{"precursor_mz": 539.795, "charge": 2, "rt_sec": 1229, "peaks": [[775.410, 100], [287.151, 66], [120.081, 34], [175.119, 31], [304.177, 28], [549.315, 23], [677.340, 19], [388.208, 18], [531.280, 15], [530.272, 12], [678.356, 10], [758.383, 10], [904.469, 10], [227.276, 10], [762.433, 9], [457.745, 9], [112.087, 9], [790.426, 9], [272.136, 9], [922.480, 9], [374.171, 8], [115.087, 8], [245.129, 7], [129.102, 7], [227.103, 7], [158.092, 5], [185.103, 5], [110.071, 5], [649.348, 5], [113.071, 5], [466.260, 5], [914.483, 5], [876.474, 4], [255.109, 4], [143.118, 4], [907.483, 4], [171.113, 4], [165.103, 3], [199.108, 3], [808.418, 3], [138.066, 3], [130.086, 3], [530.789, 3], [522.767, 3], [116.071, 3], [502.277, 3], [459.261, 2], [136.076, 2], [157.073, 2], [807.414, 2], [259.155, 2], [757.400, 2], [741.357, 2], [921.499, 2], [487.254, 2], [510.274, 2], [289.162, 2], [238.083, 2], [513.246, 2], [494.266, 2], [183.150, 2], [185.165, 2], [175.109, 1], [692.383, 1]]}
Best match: FRPEFINR (99%)
Elemental formula: C50H75N15O12
Intensity explained: 81%
Bonds covered: 7 of 7
Peptide ends: one end was not made by the enzyme
Peak labels: y(6) 775.410, b(2)-NH3 287.151, immonium F 120.081, y(1) 175.119, b(2) 304.177, y(4) 549.315, b(5) 677.340, y(6)²⁺ 388.208, prec-NH3²⁺ 531.280, b(4) 530.272, y(5) 678.356, y(6)-NH3 758.383, b(7) 904.469, a(6) 762.433, y(7)-NH3²⁺ 457.745, immonium R-NH3 112.087, b(6) 790.426, y(2)-NH3 272.136, internal PEF 374.171, internal PE 227.103, y(1)-NH3 158.092, a(5) 649.348, y(7)²⁺ 466.260, y(7)-NH3 914.483, a(7) 876.474, internal PE-CO 199.108, prec-H2O²⁺ 530.789, a(4) 502.277, y(6)-H2O 757.400, internal PEFI 487.254, y(2) 289.162, b(4)-NH3 513.246

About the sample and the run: The peptides result from digestion with trypsin. Fragmented by HCD.